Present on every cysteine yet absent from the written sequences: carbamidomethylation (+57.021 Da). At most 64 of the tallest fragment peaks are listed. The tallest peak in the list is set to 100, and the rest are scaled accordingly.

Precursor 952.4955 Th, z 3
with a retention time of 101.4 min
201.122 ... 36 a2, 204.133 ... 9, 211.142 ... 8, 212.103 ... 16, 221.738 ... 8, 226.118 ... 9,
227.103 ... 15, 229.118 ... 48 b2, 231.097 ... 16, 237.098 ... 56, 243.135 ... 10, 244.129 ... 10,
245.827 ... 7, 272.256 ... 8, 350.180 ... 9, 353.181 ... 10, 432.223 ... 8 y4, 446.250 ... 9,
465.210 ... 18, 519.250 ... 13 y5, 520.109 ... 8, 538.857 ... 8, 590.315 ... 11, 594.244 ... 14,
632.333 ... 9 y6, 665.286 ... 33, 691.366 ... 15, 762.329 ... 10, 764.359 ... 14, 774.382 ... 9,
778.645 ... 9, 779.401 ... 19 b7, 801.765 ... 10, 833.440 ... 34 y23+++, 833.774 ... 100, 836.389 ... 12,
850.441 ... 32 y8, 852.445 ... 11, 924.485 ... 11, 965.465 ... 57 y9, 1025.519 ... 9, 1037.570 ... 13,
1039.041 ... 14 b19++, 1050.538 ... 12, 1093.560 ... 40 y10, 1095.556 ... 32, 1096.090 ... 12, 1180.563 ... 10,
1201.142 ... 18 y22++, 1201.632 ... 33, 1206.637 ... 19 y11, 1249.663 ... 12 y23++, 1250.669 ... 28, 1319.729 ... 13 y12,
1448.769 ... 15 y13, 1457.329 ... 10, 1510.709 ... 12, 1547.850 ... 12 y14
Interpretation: LDEPPNLTAEEVVEILKDAFLSAGER [99%]
Modifications: none
Molecular formula: C126H203N31O44
Calculated mass: 2854.4600 Da
Precursor error: +1.6 ppm
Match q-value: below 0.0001
Species: Phaeodactylum tricornutum
Order not fixed by the main ion series: L1-D2, P5-L7, T8-V12, A23-R26

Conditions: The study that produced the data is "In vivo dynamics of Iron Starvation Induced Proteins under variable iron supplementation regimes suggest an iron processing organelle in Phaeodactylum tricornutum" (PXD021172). Sample species: Phaeodactylum tricornutum. Protein cleavage by trypsin. The measurements were made on Q Exactive Plus.